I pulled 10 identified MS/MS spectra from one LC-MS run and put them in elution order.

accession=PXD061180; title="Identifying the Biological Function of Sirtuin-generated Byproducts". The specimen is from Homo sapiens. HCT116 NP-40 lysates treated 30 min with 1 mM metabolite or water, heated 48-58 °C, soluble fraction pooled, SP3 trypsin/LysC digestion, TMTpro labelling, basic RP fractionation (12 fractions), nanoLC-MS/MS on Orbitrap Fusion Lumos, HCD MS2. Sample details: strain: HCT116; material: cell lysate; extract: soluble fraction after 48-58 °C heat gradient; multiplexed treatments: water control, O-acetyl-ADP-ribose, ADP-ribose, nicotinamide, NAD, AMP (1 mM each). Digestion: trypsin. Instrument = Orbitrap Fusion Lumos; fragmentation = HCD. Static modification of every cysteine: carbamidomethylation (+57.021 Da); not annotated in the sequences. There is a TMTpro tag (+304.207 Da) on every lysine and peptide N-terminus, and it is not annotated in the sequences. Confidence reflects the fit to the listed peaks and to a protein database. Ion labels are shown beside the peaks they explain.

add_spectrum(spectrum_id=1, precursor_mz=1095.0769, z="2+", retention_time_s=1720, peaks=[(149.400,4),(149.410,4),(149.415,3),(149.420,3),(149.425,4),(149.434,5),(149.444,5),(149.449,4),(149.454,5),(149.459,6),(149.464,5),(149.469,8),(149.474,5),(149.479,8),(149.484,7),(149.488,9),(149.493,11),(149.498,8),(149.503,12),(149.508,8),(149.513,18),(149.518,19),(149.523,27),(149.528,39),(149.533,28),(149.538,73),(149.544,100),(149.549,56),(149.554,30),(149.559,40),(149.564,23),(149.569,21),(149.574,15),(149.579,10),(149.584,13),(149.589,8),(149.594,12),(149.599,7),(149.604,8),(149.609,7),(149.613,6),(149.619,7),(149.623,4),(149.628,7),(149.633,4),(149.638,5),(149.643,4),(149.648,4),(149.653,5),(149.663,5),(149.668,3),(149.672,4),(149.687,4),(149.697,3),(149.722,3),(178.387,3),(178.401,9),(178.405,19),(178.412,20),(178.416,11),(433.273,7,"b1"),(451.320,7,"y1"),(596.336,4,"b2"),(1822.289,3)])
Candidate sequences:
  QYLSENEQWQQK: 90%
Calculated mass: 2188.1410 Da | Share of listed intensity explained: 2% | Bonds covered: 3 of 11 | Protein: Centromere protein F (CENPF, P49454) | Protein positions: 1601-1612 | Residues the ladder does not order: L3-Q11

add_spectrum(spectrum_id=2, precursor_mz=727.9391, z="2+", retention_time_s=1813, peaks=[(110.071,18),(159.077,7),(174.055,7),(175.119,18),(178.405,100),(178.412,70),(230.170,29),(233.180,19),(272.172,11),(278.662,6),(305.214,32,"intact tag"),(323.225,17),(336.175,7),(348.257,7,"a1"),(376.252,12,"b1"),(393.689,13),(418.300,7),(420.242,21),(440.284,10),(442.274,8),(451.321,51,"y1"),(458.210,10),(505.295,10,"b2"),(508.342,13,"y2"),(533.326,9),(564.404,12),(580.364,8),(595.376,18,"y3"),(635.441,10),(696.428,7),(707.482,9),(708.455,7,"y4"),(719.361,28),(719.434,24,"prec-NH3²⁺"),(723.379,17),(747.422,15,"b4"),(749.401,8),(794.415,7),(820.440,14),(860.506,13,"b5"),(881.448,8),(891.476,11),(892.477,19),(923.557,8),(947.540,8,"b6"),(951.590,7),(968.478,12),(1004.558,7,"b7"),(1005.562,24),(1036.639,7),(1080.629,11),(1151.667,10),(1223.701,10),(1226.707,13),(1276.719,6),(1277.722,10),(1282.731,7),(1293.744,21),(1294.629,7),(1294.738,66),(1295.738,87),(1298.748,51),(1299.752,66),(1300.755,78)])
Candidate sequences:
  AELEISGK: 90%
Calculated mass: 1453.8637 Da | Share of listed intensity explained: 17% | Bonds covered: 6 of 7 | Residues the ladder does not order: L3-E4

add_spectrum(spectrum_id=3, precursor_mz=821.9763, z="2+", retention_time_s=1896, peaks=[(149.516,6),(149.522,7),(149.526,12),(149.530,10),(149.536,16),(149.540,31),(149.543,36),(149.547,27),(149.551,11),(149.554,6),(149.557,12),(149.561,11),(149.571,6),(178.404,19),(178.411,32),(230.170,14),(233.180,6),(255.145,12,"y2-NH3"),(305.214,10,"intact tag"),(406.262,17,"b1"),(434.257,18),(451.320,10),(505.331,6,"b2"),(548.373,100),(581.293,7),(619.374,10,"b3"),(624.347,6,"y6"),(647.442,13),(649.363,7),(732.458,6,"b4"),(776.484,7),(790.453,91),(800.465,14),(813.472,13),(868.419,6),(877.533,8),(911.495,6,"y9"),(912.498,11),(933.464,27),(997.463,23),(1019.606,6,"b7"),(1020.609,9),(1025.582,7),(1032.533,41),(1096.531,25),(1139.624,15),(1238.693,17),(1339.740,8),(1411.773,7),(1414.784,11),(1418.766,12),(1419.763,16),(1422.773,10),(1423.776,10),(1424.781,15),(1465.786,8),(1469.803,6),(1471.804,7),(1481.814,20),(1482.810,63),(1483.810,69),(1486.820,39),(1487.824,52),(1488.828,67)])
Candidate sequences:
  TVNLSVTPSPAPR: 90%
Calculated mass: 1641.9375 Da | Share of listed intensity explained: 6% | Bonds covered: 5 of 12 | Protein: Phosphatase and actin regulator 4 (PHACTR4, Q8IZ21) | Protein positions: 220-232 | Residues the ladder does not order: S5-T7, P8-R13
Apparently also in the isolation window: EM[Oxidation]WTEVPK, charge 2, m/z 822.45; its peaks: y1 451.320, y2 548.373, b2 581.293, y3 647.442, y4 776.484, b4 868.419, y5 877.533, b5 997.463, b6 1096.531

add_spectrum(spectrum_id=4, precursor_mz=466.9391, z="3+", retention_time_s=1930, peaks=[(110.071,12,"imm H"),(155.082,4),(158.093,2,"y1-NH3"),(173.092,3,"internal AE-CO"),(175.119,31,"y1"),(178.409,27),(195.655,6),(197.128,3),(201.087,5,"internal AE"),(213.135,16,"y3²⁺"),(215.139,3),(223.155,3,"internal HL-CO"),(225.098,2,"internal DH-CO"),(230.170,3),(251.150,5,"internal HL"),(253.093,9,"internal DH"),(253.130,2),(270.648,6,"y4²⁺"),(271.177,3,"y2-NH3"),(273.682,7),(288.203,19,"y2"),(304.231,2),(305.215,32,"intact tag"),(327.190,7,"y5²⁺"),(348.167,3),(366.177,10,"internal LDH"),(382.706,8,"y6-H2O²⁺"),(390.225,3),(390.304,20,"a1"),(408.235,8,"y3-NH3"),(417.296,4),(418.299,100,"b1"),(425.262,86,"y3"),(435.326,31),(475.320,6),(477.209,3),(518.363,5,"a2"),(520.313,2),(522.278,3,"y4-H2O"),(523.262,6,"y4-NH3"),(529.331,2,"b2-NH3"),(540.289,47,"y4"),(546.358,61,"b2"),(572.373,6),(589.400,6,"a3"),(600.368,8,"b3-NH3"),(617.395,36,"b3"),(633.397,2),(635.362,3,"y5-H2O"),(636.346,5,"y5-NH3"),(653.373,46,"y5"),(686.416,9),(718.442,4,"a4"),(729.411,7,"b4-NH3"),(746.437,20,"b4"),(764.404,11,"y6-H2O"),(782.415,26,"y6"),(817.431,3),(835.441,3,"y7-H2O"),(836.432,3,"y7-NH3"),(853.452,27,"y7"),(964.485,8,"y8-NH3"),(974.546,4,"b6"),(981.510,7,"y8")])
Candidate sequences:
  LQAELDHLR: 99%
Calculated mass: 1397.7952 Da | Share of listed intensity explained: 85% | Bonds covered: 8 of 8 | Protein: Genetic suppressor element 1 (GSE1, Q14687) | Protein positions: 1189-1197 | Residues the ladder does not order: none

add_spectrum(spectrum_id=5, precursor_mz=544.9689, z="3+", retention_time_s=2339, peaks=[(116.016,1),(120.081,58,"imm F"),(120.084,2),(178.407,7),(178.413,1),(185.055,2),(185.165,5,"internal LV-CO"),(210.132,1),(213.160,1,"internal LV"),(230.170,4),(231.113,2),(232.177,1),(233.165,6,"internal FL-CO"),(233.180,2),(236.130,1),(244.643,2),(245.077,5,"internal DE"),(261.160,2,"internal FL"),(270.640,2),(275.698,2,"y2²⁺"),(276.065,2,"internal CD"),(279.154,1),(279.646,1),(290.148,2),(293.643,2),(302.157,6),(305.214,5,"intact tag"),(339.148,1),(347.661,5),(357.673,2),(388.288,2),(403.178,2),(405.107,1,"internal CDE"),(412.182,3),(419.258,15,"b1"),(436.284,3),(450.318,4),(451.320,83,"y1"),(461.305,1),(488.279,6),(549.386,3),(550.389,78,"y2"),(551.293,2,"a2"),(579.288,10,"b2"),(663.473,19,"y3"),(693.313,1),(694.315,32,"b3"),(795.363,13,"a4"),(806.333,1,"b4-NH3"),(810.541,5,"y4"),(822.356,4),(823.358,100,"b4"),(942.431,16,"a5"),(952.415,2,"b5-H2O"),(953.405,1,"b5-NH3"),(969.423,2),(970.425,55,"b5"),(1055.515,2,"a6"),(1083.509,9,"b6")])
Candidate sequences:
  NCDEFLVK: 99%
Calculated mass: 1631.8838 Da | Share of listed intensity explained: 87% | Bonds covered: 7 of 7 | Protein: Cytoplasmic aconitate hydratase (ACO1, P21399) | Protein positions: 49-56 | Residues the ladder does not order: none

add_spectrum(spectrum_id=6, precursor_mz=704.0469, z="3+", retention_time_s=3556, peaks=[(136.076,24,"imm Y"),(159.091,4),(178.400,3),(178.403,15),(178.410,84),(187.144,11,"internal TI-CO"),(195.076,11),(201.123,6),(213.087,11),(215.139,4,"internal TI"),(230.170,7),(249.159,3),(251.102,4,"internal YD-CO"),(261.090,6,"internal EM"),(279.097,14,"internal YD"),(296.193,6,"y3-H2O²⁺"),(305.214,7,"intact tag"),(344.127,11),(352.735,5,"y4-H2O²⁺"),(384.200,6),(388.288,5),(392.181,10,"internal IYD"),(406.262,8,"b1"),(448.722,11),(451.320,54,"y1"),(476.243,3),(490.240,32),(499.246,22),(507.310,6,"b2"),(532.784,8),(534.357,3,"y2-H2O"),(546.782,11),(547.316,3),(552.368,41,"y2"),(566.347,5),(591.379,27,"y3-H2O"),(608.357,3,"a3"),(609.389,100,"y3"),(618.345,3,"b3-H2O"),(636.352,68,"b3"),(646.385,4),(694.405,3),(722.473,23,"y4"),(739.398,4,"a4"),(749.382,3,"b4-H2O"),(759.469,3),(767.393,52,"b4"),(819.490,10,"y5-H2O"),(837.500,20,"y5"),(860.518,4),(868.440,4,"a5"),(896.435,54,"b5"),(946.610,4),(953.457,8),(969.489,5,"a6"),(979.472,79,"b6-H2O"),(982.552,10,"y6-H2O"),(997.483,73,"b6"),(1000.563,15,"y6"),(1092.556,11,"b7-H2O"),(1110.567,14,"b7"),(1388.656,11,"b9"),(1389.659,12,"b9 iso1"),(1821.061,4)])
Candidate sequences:
  TTEMETIYDLGTK: 99%
Calculated mass: 2109.1161 Da | Share of listed intensity explained: 74% | Bonds covered: 12 of 12 | Protein: RuvB-like 2 (RUVBL2, Q9Y230) | Protein positions: 165-177 | Residues the ladder does not order: none

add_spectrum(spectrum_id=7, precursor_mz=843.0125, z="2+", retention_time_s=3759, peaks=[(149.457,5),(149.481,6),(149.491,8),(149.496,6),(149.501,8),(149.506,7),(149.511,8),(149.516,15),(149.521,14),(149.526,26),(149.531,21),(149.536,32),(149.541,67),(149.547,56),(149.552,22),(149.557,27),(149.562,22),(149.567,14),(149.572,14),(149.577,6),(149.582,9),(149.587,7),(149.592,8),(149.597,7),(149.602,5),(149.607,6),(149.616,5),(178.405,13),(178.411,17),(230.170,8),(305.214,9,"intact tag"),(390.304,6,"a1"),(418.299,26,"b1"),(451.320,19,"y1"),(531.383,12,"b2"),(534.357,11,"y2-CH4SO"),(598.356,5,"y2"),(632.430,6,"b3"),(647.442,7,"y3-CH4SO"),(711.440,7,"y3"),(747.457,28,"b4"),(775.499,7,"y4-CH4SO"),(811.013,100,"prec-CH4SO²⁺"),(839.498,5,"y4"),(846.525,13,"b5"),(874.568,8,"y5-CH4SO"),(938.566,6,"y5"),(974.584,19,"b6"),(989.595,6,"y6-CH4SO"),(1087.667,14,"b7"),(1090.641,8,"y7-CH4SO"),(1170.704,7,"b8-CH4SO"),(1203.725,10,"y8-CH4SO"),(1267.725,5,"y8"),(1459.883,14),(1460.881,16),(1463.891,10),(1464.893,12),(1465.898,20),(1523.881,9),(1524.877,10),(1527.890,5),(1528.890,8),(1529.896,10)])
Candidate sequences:
  LLTDVQLM[Oxidation]K: 99%
Calculated mass: 1684.0090 Da | Share of listed intensity explained: 37% | Bonds covered: 8 of 8 | Protein: Heat shock factor protein 1 (HSF1, Q00613) | Protein positions: 140-148 | Residues the ladder does not order: none

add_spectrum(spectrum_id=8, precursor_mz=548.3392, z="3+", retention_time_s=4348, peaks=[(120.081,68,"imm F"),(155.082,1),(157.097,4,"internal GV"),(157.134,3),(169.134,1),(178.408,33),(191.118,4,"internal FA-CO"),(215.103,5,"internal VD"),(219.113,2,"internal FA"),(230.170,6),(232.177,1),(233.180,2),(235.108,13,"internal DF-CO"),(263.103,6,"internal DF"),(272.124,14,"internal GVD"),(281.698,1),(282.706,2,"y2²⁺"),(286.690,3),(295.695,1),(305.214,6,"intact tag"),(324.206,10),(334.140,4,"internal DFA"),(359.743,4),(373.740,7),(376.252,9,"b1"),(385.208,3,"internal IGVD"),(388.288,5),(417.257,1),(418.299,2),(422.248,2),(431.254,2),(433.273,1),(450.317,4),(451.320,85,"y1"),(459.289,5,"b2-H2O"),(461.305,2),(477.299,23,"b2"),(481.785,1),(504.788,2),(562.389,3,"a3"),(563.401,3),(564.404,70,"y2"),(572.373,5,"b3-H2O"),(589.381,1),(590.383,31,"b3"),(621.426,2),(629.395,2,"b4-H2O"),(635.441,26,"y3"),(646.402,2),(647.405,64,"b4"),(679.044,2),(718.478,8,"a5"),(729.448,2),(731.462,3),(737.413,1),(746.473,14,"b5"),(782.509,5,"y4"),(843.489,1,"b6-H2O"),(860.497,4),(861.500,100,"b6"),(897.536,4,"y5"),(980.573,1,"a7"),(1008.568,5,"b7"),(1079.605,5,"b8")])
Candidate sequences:
  ATIGVDFALK: 99%
Calculated mass: 1641.9951 Da | Share of listed intensity explained: 84% | Bonds covered: 9 of 9 | Residues the ladder does not order: none

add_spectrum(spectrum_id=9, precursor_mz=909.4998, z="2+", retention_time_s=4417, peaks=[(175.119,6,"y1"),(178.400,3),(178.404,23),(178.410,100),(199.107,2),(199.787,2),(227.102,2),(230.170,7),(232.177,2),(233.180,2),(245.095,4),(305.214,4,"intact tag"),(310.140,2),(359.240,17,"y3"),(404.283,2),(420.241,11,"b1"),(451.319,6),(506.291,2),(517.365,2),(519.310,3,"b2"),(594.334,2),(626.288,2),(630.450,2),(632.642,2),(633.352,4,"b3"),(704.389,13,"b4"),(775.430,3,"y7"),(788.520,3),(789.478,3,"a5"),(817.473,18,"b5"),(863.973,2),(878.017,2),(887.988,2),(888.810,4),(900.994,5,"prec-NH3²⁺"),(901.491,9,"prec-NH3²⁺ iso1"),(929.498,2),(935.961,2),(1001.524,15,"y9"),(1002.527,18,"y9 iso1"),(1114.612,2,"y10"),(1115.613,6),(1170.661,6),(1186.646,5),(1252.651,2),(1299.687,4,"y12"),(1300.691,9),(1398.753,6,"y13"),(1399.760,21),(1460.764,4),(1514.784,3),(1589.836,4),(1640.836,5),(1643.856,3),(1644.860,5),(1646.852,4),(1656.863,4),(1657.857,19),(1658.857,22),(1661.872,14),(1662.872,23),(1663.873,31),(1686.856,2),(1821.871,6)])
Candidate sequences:
  DVNALPETLSDALR: 99%
Calculated mass: 1816.9855 Da | Share of listed intensity explained: 27% | Bonds covered: 8 of 13 | Protein: Midasin (MDN1, Q9NU22) | Protein positions: 5571-5584 | Residues the ladder does not order: P6-E7, T8-D11, A12-L13

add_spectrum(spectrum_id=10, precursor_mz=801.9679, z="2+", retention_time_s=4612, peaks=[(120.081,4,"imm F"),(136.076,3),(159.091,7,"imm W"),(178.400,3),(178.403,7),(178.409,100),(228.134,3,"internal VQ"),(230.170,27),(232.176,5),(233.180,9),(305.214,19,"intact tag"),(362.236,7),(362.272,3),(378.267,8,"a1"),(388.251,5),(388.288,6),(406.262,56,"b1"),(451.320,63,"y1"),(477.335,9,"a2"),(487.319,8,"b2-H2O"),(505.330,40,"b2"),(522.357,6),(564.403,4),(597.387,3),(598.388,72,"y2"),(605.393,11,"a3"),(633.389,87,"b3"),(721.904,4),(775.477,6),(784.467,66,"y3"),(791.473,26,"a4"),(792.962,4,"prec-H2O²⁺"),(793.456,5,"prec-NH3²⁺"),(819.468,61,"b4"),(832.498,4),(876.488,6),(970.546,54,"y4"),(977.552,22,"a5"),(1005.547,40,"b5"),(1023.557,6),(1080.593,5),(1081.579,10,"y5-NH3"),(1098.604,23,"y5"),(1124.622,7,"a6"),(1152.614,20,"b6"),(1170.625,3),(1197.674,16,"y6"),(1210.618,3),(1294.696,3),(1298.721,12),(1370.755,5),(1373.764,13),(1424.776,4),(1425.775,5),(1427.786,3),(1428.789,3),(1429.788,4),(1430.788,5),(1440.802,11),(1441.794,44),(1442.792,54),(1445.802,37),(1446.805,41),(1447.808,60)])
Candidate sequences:
  TVQWWFK: 99%
Calculated mass: 1601.9215 Da | Share of listed intensity explained: 58% | Bonds covered: 6 of 6 | Protein: Histone-lysine N-methyltransferase SETMAR (SETMAR, Q53H47) | Protein positions: 385-391 | Residues the ladder does not order: none